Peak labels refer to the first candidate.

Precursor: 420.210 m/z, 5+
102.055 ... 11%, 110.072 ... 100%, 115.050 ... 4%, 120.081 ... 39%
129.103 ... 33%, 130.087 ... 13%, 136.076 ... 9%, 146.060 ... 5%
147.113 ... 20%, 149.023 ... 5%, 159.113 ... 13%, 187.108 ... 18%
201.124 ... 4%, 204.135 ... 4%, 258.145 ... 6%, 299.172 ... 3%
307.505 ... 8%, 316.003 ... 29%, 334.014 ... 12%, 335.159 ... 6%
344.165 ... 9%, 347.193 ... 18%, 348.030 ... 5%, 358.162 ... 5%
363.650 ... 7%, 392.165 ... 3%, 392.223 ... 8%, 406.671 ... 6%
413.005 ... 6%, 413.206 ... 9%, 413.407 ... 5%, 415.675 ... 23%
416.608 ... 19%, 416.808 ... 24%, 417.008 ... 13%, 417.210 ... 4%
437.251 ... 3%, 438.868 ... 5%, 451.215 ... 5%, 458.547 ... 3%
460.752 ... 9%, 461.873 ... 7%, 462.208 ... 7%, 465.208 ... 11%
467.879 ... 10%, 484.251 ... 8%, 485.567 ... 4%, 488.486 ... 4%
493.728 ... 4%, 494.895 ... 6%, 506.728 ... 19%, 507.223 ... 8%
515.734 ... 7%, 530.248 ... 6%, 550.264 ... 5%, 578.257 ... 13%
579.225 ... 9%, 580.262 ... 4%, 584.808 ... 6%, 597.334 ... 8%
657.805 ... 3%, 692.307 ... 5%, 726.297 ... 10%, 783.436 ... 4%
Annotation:
* 147.113 = y1
* 347.193 = y3
* 484.251 = y4
* 597.334 = y5
* 299.172 = y5^2
* 783.436 = y7
* 392.223 = y7^2
* 460.752 = y8^2
* 307.505 = y8^3
* 584.808 = y10^2
* 578.257 = b4
* 358.162 = b5^2
* 415.675 = b6^2
* 465.208 = b7^2
* 515.734 = b8^2
* 657.805 = b10^2
* 438.868 = b10^3
* 467.879 = b11^3
* 129.103 = y1-H2O
* 130.087 = y1-NH3
* 258.145 = y2-H2O
* 406.671 = b6-H2O^2
* 506.728 = b8-H2O^2
* 507.223 = b8-NH3^2
* 580.262 = b9-H2O^2
* 692.307 = b11-H2O^2
* 102.055 = a1
* 550.264 = a4
* 416.608 = prec-H2O^5
* 416.808 = prec-NH3^5
* 159.113 = int(SV-CO)
* 187.108 = int(SV)
* 201.124 = int(VT)
* 437.251 = int(HSVL)
* 110.072 = immonium H
* 120.081 = immonium F
* 136.076 = immonium Y
* 417.008 = prec-NH3^5+i
* 417.210 = prec-NH3^5+2i
Candidate: ERYEHDVTFHSVLHAEK
How sure: 0.99
From protein: NEDD4-binding protein 2-like 1 (N4BP2L1, Q5TBK1)
Residues: 174-190
Taxon: Homo sapiens
Observed mass: 2096.014 Da
Order taken from the database: E1-E4, A15-E16

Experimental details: Derived from Homo sapiens. Conditions of this sample: method: Q Exactive, LC-MS/MS. The protease used was trypsin. Fragmented by HCD.